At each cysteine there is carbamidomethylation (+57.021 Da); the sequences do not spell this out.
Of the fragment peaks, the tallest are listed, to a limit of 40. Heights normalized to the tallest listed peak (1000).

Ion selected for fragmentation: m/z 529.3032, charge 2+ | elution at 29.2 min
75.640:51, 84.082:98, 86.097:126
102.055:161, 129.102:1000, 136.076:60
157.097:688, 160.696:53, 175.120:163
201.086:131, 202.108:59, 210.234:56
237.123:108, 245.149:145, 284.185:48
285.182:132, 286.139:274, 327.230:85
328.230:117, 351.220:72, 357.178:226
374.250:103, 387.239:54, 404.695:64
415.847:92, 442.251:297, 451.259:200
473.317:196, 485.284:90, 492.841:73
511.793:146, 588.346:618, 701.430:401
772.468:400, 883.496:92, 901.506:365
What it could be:
1. GVEAIDVAKR | 99%
Molecular formula: C45H80N14O15
Error: -0.9 ppm
Explained intensity: 80%
Protein match: Glycine dehydrogenase (decarboxylating), mitochondrial (GCV2, P49095)
Protein positions: 897-906
Organism: Saccharomyces cerevisiae
Order not shown by the fragments: G1-V2, A8-K9
Identified fragments:
imm(K-NH3): 84.082
imm(L/I): 86.097
imm(E): 102.055
a(2): 129.102
b(2): 157.097
y(1): 175.120
internal-EA: 201.086
b(3): 286.139
y(6)(2+): 351.220
b(4): 357.178
y(3): 374.250
b(9)(2+): 442.251
y(8)(2+): 451.259
y(4): 473.317
y(5): 588.346
y(6): 701.430
y(7): 772.468
b(9): 883.496
y(8): 901.506

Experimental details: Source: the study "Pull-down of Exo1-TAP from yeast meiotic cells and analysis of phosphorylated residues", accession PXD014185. The sample material stems from Saccharomyces cerevisiae. Study of how the Cdc5 kinase phosphorylates the nuclease Exo1 during meiotic recombination in budding yeast. TAP-tagged Exo1 was pulled down from synchronous ndt80-deleted meiotic cells after induction of CDC5, and the gel band was analysed to map phosphorylated residues. Conditions of this sample: strain: VBD2070; material: meiotic cells; genotype: ndt80 deletion, Exo1-TAP, inducible CDC5; treatment: CDC5 induction; time: 8 h 15 min in meiosis (1 h 15 min after CDC5 induction); medium: sporulation medium; extract: Exo1-TAP pull-down, excised gel band. Enzymatic digestion was performed using trypsin. Instrument: Q Exactive HF-X; fragmentation: HCD.